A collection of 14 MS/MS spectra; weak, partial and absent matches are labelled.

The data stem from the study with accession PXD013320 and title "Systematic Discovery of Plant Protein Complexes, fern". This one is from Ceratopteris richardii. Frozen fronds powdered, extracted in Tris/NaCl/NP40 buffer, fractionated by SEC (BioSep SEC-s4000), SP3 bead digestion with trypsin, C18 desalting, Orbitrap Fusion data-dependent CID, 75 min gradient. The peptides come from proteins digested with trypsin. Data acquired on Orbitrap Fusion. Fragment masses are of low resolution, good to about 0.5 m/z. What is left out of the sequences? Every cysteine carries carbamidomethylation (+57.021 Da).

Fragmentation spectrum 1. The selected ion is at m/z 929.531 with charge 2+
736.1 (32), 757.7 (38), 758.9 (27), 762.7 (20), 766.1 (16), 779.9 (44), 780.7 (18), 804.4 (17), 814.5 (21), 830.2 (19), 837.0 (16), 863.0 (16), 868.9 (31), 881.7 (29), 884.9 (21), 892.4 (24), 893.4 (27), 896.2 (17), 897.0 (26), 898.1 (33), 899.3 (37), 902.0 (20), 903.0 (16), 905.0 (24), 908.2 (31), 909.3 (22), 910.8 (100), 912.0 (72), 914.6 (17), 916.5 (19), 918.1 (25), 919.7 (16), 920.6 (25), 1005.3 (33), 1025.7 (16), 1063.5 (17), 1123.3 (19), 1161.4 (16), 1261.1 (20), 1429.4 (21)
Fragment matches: 892.4 = y8; 1005.3 = y9 +L; 1161.4 = y11 +GV; 920.6 = precursor-H2O++
Proposed sequence: IIVNTGVGVLESVTSLEK
How sure: about even, 60%
Could also be: something else (about even, 40%)

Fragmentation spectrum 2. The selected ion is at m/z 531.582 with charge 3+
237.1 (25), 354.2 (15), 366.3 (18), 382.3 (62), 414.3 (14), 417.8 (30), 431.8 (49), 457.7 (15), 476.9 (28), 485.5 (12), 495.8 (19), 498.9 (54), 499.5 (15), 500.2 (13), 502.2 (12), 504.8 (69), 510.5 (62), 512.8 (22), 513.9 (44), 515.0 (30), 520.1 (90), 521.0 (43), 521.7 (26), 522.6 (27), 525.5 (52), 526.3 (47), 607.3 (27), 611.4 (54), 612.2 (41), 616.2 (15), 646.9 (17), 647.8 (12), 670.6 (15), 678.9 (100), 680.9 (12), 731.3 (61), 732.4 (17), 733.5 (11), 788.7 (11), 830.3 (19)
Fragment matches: 731.3 = y6; 830.3 = y7 +V; 678.9 = y12++; 498.9 = y13+++ +H; 237.1 = b2 +VH; 616.2 = b6; 382.3 = b7++ +M[+15.9949]; 431.8 = b8++ +V; 611.4 = b11++ +PM[+15.9949]D; 354.2 = y3-H2O; 366.3 = y6++ or y9-H2O+++; 525.5 = precursor-H2O+++; 732.4 = y6 13C
Proposed sequence: VHNAGHM[+15.9949]VPM[+15.9949]DQPK
How sure: highly likely, 90%
Intensity explained: 41%
Order taken from the database: N3-H6, P9-D11, Q12-K14

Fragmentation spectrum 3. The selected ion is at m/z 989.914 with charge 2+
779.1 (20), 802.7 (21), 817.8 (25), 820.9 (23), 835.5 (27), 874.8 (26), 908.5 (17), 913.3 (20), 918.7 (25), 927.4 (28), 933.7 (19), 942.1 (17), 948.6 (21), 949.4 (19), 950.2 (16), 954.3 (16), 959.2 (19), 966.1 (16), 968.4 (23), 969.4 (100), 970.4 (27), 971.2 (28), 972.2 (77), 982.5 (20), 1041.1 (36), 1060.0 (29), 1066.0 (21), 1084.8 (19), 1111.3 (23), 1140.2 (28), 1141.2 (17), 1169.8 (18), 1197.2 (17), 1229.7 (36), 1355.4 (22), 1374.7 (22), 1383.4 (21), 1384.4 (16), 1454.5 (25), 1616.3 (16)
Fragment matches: 1041.1 = y8; 1140.2 = y9 +V; 1383.4 = y12 +GSV; 954.3 = y16++; 1141.2 = y9 13C; 1384.4 = y12 13C
Proposed sequence: AM[+15.9949]EFTGSVVENM[+15.9949]TMEDR
How sure: about even, 60%
Could also be: AM[+15.9949]EFTGSVVENMTM[+15.9949]EDR (less likely, 30%)

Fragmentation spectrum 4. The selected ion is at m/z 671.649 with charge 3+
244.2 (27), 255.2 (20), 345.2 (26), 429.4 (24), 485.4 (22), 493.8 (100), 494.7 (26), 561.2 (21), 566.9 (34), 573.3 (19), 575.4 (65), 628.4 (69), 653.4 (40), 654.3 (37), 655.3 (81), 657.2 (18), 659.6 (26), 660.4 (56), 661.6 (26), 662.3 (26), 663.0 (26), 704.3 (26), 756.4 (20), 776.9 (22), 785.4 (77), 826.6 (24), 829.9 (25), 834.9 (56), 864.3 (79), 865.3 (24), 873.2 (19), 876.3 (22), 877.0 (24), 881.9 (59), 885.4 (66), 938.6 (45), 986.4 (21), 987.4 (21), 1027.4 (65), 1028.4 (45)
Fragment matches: 244.2 = y2 +PK; 345.2 = y3 +T; 573.3 = y5 +EV; 704.3 = y6 +M; 864.3 = y7 +C; 1027.4 = y8 +Y; 881.9 = y14++; 938.6 = y15++ +L; 429.4 = b7++; 986.4 = b8 +E; 493.8 = b8++; 575.4 = b9++ +Y; 655.3 = b10++ +C; 785.4 = b12++ +ME; 834.9 = b13++ +V; 885.4 = b14++ +T; 876.3 = b14-H2O++; 865.3 = y7 13C; 1028.4 = y8 13C
Proposed sequence: HLIHNQNEYCMEVTPK
How sure: almost certain, 99%
Intensity explained: 61%
Order taken from the database: I3-N7, P15-K16

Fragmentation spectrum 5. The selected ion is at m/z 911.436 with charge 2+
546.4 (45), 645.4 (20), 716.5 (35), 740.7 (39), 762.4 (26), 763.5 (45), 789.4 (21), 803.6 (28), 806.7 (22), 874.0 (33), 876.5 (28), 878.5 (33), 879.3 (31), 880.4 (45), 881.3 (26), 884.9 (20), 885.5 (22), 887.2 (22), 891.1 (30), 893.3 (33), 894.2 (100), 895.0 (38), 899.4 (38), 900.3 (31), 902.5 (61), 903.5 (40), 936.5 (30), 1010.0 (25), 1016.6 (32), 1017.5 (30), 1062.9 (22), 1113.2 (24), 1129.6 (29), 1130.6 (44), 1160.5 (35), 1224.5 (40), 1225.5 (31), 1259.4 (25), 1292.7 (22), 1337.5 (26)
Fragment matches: 546.4 = y4; 645.4 = y5 +V; 716.5 = y6 +A; 1016.6 = y8 +NW; 1129.6 = y9 +L; 1292.7 = y10 +Y; 803.6 = y13++ +QAN; 885.5 = y7-NH3; 789.4 = b7-NH3
Proposed sequence: SEQANYLNWAVHSFR
How sure: almost certain, 99%
Intensity explained: 19%
Order taken from the database: S1-E2, Q3-N5, N8-W9, H12-R15

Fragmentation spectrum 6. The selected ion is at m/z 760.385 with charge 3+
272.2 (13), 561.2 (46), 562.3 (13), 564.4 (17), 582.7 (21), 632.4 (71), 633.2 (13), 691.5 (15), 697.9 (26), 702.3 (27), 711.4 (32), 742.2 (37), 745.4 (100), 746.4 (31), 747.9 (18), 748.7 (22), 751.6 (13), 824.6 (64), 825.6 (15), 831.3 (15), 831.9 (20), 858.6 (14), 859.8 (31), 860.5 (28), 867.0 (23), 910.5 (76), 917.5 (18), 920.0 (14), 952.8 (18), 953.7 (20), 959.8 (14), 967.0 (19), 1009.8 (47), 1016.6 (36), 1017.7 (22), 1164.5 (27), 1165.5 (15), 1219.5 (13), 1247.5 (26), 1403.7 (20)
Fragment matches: 561.2 = y5; 745.4 = y7 +IA; 858.6 = y8 +L; 1016.6 = y10 +GT; 697.9 = y13++ +DYV; 1164.5 = b12; 582.7 = b12++; 711.4 = b15++ +VGT; 824.6 = b17++ +LI; 859.8 = b18++ +A; 917.5 = b19++ +D; 952.8 = b20++ +A; 1009.8 = b21++ +I; 867.0 = y17-H2O++; 910.5 = y18-H2O++; 967.0 = y19-H2O++; 1403.7 = b15-H2O; 702.3 = b15-H2O++; 632.4 = y6 or b13++; 562.3 = y5 13C; 746.4 = y7 13C; 1017.7 = y10 13C; 1165.5 = b12 13C
Proposed sequence: AVASISAGNDDYVGTLIADAIDK
How sure: highly likely, 90%
Intensity explained: 72%
Order taken from the database: A1-D10, D11-Y12, G14-T15, D22-K23

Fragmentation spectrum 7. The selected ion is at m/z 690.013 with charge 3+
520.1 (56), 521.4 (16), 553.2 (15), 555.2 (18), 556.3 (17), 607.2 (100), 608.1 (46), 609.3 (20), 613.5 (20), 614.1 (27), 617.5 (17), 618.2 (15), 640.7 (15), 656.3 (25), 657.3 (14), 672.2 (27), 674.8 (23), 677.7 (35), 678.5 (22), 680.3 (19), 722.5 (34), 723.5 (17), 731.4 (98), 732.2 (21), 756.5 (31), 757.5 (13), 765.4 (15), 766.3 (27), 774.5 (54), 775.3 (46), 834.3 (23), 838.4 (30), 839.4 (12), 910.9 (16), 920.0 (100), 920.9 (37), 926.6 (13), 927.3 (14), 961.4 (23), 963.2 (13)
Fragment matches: 520.1 = y4; 607.2 = y5 +S; 834.3 = y7 +NL; 963.2 = y8 +E; 618.2 = b6; 553.2 = b11++; 674.8 = b13++ +EN; 731.4 = b14++ +L; 672.2 = b7-NH3; 961.4 = b18++ or y18-H2O++; 608.1 = y5 13C
Proposed sequence: KGVEGFATSDLENLSPFEK
How sure: highly likely, 90%
Intensity explained: 37%
Order taken from the database: K1-F6, A7-L11, P16-K19

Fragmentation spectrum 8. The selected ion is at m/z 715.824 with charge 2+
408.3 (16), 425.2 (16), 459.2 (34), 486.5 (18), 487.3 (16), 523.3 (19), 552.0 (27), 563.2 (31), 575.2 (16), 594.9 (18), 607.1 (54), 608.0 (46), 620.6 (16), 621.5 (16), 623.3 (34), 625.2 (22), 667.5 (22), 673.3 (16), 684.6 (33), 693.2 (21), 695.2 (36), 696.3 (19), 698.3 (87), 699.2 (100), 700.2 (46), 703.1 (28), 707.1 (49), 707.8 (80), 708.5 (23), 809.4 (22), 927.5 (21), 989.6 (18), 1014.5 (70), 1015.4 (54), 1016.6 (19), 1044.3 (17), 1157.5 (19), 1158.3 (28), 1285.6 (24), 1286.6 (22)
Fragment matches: 623.3 = y6; 695.2 = b6; 425.2 = b4-H2O; 707.1 = precursor-H2O++; 707.8 = precursor-NH3++; 696.3 = b6 13C
Proposed sequence: [+42.0106]-GEVDDHISSSNTK
How sure: about even, 60%
Could also be: EISGPPDGDESAEK (less likely, 5%); something else (less likely, 35%)

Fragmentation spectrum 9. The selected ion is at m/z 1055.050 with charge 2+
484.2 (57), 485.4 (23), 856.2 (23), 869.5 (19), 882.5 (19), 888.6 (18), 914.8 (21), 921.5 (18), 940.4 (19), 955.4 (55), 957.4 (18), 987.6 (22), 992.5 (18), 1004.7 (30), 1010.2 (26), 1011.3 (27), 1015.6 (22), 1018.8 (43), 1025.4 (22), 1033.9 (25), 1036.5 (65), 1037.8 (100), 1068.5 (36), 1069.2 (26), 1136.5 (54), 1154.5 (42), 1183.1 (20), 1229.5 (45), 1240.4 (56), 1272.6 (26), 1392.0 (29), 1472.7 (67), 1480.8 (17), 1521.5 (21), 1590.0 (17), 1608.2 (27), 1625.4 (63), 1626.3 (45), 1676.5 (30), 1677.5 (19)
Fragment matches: 484.2 = y4; 856.2 = y8; 955.4 = y9 +V; 1068.5 = y10 +L; 1240.4 = y12 +TA; 1590.0 = y15 +DYA; 1676.5 = y16 +S; 1004.7 = y19++ +M[+15.9949]AI; 869.5 = b8; 1154.5 = b11 +TAL; 1625.4 = b16; 485.4 = y4 13C; 1626.3 = b16 13C; 1677.5 = y16 13C
Proposed sequence: TM[+15.9949]AISDYATALVESGVPVIR
How sure: highly likely, 90%
Intensity explained: 39%
Order taken from the database: M2-I4, D6-A8, T9-A10, E13-V16, P17-R20

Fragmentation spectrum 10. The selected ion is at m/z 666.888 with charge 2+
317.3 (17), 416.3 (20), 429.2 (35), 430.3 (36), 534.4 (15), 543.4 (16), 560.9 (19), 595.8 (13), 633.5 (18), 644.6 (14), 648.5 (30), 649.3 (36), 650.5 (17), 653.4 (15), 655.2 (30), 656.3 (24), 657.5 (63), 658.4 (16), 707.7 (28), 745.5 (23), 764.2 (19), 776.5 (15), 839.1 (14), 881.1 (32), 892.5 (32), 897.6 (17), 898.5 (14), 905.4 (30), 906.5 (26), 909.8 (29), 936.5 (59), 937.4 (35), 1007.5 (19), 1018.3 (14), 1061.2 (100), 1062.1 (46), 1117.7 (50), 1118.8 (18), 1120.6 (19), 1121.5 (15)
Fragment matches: 416.3 = y4; 936.5 = y8; 1007.5 = y9 +A; 1120.6 = y10 +I; 560.9 = y10++; 776.5 = a7; 937.4 = y8 13C; 1121.5 = y10 13C
Proposed sequence: VIIAPYFLSPGR
How sure: almost certain, 99%
Intensity explained: 19%
Order taken from the database: V1-I2, P5-L8, S9-R12

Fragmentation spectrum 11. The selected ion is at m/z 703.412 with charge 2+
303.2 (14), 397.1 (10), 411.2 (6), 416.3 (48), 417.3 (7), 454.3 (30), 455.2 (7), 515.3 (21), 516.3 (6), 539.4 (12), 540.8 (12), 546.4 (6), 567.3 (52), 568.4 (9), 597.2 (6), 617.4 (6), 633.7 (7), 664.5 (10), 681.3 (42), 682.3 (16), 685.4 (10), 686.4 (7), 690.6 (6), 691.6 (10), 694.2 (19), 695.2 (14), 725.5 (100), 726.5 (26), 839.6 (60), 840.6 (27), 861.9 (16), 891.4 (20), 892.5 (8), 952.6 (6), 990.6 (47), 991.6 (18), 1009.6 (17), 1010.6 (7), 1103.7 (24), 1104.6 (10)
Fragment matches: 303.2 = y2 +QR; 416.3 = y3 +I; 515.3 = y4 +V; 725.5 = y6 +PI; 839.6 = y7 +N; 952.6 = y8 +L; 1009.6 = y9 +G; 540.8 = y10++ +A; 397.1 = b4; 454.3 = b5 +G; 567.3 = b6 +L; 681.3 = b7 +N; 891.4 = b9 +PI; 990.6 = b10 +V; 1103.7 = b11 +I; 539.4 = a6; 694.2 = precursor-H2O++; 417.3 = y3 13C; 455.2 = b5 13C; 516.3 = y4 13C; 568.4 = b6 13C; 682.3 = b7 13C; 726.5 = y6 13C; 840.6 = y7 13C; 892.5 = b9 13C; 991.6 = b10 13C; 1010.6 = y9 13C; 1104.6 = b11 13C
Proposed sequence: [-17.0265]-QTLAGLNPIVIQR
How sure: almost certain, 99%
Intensity explained: 87%
Order taken from the database: Q1-L3, P8-I9, Q12-R13

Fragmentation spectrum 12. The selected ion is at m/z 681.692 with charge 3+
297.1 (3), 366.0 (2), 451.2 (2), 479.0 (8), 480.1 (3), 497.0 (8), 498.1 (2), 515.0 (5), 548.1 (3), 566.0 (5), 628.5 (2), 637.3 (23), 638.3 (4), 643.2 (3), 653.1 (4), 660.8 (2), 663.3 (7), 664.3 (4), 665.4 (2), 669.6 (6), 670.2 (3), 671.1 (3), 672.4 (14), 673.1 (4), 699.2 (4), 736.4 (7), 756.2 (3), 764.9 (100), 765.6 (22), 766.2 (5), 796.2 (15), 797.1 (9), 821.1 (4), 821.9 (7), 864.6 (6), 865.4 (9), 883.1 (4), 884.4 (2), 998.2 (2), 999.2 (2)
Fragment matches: 637.3 = y12++; 736.4 = y14++ +VV; 764.9 = y15++ +G; 865.4 = y17++ +SI; 297.1 = b3-H2O
Proposed sequence: EGQSIGVVPPGVDQNGKPHK
How sure: highly likely, 90%
Intensity explained: 44%
Order taken from the database: E1-Q3, S4-I5, P9-K20

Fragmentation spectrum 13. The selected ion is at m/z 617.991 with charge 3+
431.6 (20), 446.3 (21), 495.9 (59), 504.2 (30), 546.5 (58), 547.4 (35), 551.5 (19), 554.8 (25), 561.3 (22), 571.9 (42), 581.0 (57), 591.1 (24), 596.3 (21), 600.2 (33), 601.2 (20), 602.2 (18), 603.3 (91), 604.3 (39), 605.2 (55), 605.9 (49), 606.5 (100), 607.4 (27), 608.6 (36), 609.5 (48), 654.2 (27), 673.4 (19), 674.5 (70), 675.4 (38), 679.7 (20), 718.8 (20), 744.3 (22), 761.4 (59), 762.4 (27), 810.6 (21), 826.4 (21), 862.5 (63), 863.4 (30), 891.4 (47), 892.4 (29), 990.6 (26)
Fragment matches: 504.2 = y4; 603.3 = y5 +V; 674.5 = y6 +A; 761.4 = y7 +S; 862.5 = y8 +T; 431.6 = y8++; 554.8 = y10++ +FV; 673.4 = b6; 744.3 = b7 +A; 891.4 = b8 +F; 446.3 = b8++; 990.6 = b9 +V; 495.9 = b9++; 546.5 = b10++ +T; 581.0 = b11-H2O++; 604.3 = y5 13C; 675.4 = y6 13C; 762.4 = y7 13C; 863.4 = y8 13C; 892.4 = b8 13C
Proposed sequence: LTDTEIAFVTSAVEIDK
How sure: almost certain, 99%
Intensity explained: 56%
Order taken from the database: L1-I6, E14-K17

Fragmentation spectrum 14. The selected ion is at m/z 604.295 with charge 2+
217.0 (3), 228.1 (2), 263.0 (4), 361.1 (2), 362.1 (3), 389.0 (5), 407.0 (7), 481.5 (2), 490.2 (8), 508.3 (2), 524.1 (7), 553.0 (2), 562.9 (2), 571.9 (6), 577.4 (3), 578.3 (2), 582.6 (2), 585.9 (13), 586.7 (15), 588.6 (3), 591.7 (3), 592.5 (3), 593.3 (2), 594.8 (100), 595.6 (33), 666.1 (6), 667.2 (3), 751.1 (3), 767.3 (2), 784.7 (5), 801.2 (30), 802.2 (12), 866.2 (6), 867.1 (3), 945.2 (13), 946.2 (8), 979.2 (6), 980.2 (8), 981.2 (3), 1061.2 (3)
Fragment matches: 801.2 = y7; 945.2 = y9 +GS; 263.0 = b2 +FD; 407.0 = b4 +GS; 1061.2 = b10; 228.1 = y2-H2O; 389.0 = b4-H2O; 594.8 = precursor-H2O++; 802.2 = y7 13C; 946.2 = y9 13C
Proposed sequence: FDGSPDETIVK
How sure: highly likely, 90%
Intensity explained: 53%
Order taken from the database: F1-D2, G3-S4, P5-V10